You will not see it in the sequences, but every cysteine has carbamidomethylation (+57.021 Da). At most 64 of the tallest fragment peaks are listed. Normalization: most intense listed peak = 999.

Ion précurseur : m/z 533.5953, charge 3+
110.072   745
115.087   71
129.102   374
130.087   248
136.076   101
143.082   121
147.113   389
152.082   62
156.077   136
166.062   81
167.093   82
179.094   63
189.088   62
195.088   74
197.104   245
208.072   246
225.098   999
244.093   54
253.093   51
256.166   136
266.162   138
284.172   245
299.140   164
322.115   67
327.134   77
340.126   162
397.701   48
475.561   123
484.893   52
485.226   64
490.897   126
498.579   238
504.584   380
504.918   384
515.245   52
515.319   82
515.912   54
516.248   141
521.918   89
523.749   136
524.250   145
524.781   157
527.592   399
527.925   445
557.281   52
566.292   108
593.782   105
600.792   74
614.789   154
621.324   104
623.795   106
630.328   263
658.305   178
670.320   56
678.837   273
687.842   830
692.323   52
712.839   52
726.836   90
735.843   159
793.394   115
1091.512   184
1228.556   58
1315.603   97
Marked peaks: 225.098 b2, 687.842 y11++, 110.072 imm(H), 527.925 parent-H2O+++ M+1, 527.592 parent-H2O+++, 147.113 y1, 504.918 y12+++ M+1, 504.584 y12+++, 129.102 y1-H2O, 678.837 y11-H2O++, 630.328 y10++, 130.087 y1-NH3, 197.104 a2, 284.172 y2, 658.305 b11++, 340.126 b3, 524.250 y4-NH3, 266.162 y2-H2O, 593.782 b10++, 621.324 y10-H2O++, 136.076 imm(Y), 1315.603 b11, 726.836 b12++, 322.115 b3-H2O, 244.093 int DQ, 253.093 int HD, 397.701 b7++
Best hit: SHDQAVRTYQEHK (99%)
PTMs: none
Formula: C67H103N23O23
From protein: Leukotriene A-4 hydrolase (LTA4H, P09960)
Position in protein: 581-593
Order not fixed by the main ion series: Q4-R7, T8-Q10

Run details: Source species: Homo sapiens. The sample: material: colorectal tissue, microdissected cells (FFPE); clinical group: cancer. The protein sample was treated with trypsin for digestion. Fragmentation mode: HCD.